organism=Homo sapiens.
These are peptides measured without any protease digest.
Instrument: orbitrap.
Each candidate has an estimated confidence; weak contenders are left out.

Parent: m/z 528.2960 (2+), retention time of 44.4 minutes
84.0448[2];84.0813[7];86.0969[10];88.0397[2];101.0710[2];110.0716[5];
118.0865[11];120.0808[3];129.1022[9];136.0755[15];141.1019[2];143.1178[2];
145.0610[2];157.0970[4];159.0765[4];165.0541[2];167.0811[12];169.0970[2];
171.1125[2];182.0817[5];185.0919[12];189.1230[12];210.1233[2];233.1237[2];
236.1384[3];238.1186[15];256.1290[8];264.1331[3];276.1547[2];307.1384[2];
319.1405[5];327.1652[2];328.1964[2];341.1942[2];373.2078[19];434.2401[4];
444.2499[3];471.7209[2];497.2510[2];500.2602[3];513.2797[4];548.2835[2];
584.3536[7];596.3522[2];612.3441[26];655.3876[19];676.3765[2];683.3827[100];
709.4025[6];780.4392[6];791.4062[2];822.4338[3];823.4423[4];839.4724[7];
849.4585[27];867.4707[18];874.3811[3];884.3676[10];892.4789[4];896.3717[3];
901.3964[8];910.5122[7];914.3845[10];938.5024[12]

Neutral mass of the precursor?
Evaluating 2 × (m/z − 1.00728) gives 1054.577 Da.

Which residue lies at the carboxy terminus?
Residue: valine (V).

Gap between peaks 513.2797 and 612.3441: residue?
That is a gap of 99.0644, so it matches valine (V) (residue mass 99.0684).

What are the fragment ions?
ion	m/z
y1 +V	118.0865
y2 +A	189.1230
y3 +S	276.1547
y4 +P	373.2078
y5 +A	444.2499
b2 +SP	185.0919
b3 +R	341.1942
b5 +TA	513.2797
b6 +V	612.3441
b7 +A	683.3827
b8 +P	780.4392
b9 +S	867.4707
b9++	434.2401
b10 +A	938.5024
y2-H2O	171.1125
b2-H2O	167.0811
b9-H2O	849.4585
a2	157.0970
a6	584.3536
a7	655.3876
a9	839.4724
a10	910.5122
int. AP-CO	141.1019
int. SA	159.0765
int. AP	169.0970
int. APS-H2O	238.1186
int. APS	256.1290
int. APSA	327.1652
int. PRTAVA	596.3522

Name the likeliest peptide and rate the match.
SPRTAVAPSAV
Match confidence: near certain

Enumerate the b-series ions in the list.
b2, b3, b5, b6, b7, b8, b9 and b10.

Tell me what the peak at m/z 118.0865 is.
The signal at m/z 118.0865 is annotated y1: the last residue (V), charge 1+.